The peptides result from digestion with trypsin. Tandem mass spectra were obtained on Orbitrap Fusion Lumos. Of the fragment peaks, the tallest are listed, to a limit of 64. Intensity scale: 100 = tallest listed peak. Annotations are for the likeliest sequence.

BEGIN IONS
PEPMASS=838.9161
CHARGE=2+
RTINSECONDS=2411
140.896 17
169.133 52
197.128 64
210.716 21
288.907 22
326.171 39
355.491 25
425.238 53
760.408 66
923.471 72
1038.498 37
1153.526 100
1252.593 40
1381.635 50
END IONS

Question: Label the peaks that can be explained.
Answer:
- 760.41: y7
- 923.47: y8
- 1038.50: y9
- 1153.53: y10
- 1252.59: y11
- 1381.64: y12
- 197.13: b2
- 425.24: b4
- 169.13: a2
- 326.17: int(PVE)

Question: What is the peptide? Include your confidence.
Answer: VPVEVN[Deamidated]DYPGFVANR (confidence 99%)

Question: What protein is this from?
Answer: 3-hydroxybutyryl-CoA dehydrogenase (Fjoh_3448, A5FEA7), residues 176 to 190.

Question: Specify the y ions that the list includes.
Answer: y7, y8, y9, y10, y11 and y12.